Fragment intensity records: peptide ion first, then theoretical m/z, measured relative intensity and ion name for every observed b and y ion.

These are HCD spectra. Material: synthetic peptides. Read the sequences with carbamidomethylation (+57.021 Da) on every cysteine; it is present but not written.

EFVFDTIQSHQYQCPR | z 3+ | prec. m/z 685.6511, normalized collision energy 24
1. [175.119, 5] (y1+)
2. [272.172, 21] (y2+)
3. [277.118, 223] (b2+)
4. [362.166, 26] (y5++)
5. [376.187, 62] (b3+)
6. [426.195, 3] (y6++)
7. [432.202, 24] (y3+)
8. [494.725, 17] (y7++)
9. [523.255, 4] (b4+)
10. [538.241, 52] (y8++)
11. [560.261, 24] (y4+)
12. [602.270, 93] (y9++)
13. [658.812, 114] (y10++)
14. [709.336, 305] (y11++)
15. [723.324, 35] (y5+)
16. [739.330, 3] (b6+)
17. [766.849, 624] (y12++)
18. [840.383, 999] (y13++)
19. [851.383, 35] (y6+)
20. [889.918, 387] (y14++)
21. [963.452, 12] (y15++)
22. [988.442, 21] (y7+)
23. [1075.474, 31] (y8+)
24. [1203.532, 20] (y9+)
25. [1204.563, 10] (b10+)

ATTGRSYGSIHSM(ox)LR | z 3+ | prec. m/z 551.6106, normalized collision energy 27
1. [173.092, 165] (b2+)
2. [175.119, 80] (y1+)
3. [288.203, 38] (y2+)
4. [330.168, 999] (y5++)
5. [331.161, 33] (b4+)
6. [386.710, 117] (y6++)
7. [397.693, 8] (b8++)
8. [430.226, 55] (y7++)
9. [435.238, 62] (y3+)
10. [441.209, 59] (b9++)
11. [458.737, 46] (y8++)
12. [487.262, 14] (b5+)
13. [497.751, 27] (b10++)
14. [522.270, 744] (y4+)
15. [540.269, 111] (y9++)
16. [566.281, 433] (b11++)
17. [574.294, 14] (b6+)
18. [583.785, 32] (y10++)
19. [609.797, 69] (b12++)
20. [659.329, 454] (y5+)
21. [683.314, 34] (b13++)
22. [690.346, 77] (y12++)
23. [737.358, 19] (b7+)
24. [739.856, 24] (b14++)
25. [740.870, 379] (y13++)
26. [772.413, 17] (y6+)
27. [791.394, 104] (y14++)
28. [794.379, 42] (b8+)
29. [859.445, 8] (y7+)
30. [881.411, 250] (b9+)
31. [916.467, 17] (y8+)
32. [994.495, 331] (b10+)

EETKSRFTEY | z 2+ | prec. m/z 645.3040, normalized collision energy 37
1. [182.081, 361] (y1+)
2. [259.092, 212] (b2+)
3. [311.124, 24] (y2+)
4. [366.188, 35] (b6++)
5. [412.171, 23] (y3+)
6. [465.738, 59] (y7++)
7. [516.261, 71] (y8++)
8. [554.767, 52] (b9++)
9. [715.341, 131] (y5+)
10. [731.368, 64] (b6+)
11. [802.373, 999] (y6+)
12. [878.437, 24] (b7+)
13. [930.468, 430] (y7+)
14. [979.484, 56] (b8+)
15. [1031.516, 619] (y8+)
16. [1108.527, 49] (b9+)
17. [1160.558, 51] (y9+)